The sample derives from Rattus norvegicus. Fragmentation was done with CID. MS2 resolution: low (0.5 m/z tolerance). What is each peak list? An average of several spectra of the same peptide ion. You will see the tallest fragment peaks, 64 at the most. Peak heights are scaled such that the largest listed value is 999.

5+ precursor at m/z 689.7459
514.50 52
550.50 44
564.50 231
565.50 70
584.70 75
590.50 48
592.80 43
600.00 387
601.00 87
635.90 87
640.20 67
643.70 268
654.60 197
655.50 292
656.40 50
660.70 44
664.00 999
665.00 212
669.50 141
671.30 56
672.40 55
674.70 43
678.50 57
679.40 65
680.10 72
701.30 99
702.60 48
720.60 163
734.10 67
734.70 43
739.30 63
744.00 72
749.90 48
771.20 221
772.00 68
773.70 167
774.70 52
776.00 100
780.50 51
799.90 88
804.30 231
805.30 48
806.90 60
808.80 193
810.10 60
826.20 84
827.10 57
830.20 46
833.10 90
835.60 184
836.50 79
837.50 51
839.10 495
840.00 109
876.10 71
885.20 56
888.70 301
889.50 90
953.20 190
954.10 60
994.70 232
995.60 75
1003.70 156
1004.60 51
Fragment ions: y(9)²⁺ at 564.50; y(10)²⁺ at 600.00; y(11)²⁺ at 664.00; y(12)²⁺ at 720.60; y(14)²⁺ at 835.60; b(15)²⁺ at 839.10; b(16)²⁺ at 888.70; b(17)²⁺ at 953.20; b(17)³⁺ at 635.90; b(18)²⁺ at 1003.70; b(18)³⁺ at 669.50; b(18)-H2O²⁺ at 994.70
What it could be: {"VDLFYLHAPDHGTPIVETLQAC(cam)QQLHQEGK": 0.90}
Chemical formula: C153H234N42O47S
Theoretical neutral mass: 3443.6932 Da
Backbone bonds with an ion: 7 of 29
Source protein: Aflatoxin B1 aldehyde reductase member 2 (Akr7a2, Q8CG45)
Species: Rattus norvegicus
Stretches of unproven order: V1-I15, C22-K30